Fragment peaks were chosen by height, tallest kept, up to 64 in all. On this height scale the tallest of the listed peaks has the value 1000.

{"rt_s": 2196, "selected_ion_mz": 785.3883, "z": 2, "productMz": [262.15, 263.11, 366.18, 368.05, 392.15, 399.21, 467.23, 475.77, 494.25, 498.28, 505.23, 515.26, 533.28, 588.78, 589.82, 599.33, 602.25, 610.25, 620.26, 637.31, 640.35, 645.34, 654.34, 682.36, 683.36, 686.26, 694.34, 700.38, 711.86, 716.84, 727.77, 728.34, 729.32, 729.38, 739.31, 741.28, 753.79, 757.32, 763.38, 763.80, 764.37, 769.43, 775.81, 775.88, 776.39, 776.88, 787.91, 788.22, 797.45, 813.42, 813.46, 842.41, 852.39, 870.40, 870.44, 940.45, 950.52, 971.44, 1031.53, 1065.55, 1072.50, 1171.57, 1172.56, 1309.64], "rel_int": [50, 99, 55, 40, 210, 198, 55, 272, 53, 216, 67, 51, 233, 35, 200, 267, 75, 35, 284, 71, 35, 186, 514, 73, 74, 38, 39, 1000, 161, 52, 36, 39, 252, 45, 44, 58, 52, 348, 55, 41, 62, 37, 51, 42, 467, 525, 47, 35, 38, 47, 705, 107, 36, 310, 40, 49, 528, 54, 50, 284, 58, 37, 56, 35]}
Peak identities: 263.11 = b2 | 366.18 = int. LDH | 392.15 = b3 | 399.21 = y3 | 467.23 = int. DHLT | 475.77 = y8^2+ | 498.28 = y4 | 505.23 = b4 | 533.28 = y9^2+ | 589.82 = y10^2+ | 599.33 = y5 | 602.25 = b5-H2O | 620.26 = b5 | 645.34 = y11-H2O^2+ | 654.34 = y11^2+ | 682.36 = y6-H2O | 700.38 = y6 | 711.86 = y12^2+ | 729.32 = a6 | 739.31 = b6-H2O | 757.32 = b6 | 776.39 = parent-H2O^2+ | 776.88 = parent-NH3^2+ | 813.46 = y7 | 842.41 = a7 | 852.39 = b7-H2O | 870.40 = b7 | 950.52 = y8 | 971.44 = b8 | 1065.55 = y9 | 1072.50 = b9 | 1171.57 = b10
Match: FDELDHLTTVHSR - 50%; alternatively FDEIDHLTTVHSR - 50%
Precursor neutral mass: 1568.762 Da

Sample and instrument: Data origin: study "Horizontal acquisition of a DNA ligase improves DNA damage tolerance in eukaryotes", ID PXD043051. The origin of the sample is Adineta vaga. The sample: material: whole animal soluble protein extract. Protease: trypsin. Spectra from timsTOF Pro.